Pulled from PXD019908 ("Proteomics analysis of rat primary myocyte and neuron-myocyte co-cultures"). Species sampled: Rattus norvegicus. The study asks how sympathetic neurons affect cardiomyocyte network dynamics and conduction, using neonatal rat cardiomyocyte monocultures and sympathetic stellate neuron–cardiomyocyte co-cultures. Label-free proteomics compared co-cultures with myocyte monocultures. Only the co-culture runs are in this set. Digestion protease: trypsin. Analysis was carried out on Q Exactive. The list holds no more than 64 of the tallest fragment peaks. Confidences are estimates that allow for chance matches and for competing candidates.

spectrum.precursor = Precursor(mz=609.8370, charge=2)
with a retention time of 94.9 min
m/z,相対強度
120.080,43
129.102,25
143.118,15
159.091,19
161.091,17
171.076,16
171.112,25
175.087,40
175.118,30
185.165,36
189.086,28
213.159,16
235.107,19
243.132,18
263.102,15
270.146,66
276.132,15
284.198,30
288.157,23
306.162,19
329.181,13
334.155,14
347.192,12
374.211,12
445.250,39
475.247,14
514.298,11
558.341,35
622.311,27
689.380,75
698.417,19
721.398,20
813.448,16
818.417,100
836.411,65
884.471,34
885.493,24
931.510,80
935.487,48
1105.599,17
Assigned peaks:
347.192,y3 +EAK
475.247,y4 +Q
622.311,y5 +F
721.398,y6 +V
836.411,y7 +D
935.487,y8 +V
1105.599,y10 +GI
171.112,b2 +LG
284.198,b3 +I
129.102,y1-18
329.181,y3-18
818.417,y7-18
143.118,a2
120.080,imm F
Top hit: LGIVDVFQEAK
Assignment confidence: 0.99
Alternative assignments: none in contention
Mods: none | Molecular formula: C56H91N13O17 | Calculated monoisotopic mass: 1217.6656 Da | Mass error: -5.0 ppm | Share of listed intensity explained: 38% | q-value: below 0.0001 | Source protein: Serpin family B member 9 (Serpinb9, A0A8I6A0T8) | Location: 309-319 | Organism: Rattus norvegicus